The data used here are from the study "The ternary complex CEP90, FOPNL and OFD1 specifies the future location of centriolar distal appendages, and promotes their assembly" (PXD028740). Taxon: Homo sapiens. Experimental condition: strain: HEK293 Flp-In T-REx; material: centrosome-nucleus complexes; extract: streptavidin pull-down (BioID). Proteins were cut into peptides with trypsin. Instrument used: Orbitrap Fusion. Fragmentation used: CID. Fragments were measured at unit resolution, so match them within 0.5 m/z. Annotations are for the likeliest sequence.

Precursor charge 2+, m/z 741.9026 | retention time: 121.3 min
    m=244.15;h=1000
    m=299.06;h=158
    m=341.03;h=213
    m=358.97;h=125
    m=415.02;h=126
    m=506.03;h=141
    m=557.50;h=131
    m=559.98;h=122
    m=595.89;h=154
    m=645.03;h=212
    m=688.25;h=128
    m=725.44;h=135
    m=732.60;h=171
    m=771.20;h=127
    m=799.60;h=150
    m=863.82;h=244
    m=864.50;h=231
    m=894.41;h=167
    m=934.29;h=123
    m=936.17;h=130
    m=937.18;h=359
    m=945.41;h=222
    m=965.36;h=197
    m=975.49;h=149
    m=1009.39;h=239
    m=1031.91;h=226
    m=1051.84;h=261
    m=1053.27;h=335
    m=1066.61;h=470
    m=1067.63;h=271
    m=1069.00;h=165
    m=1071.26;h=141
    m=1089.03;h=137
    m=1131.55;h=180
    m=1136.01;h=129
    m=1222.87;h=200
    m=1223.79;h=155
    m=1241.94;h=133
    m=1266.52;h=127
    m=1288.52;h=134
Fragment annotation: none
Top candidate: not identified
Neutral mass: 1481.791 Da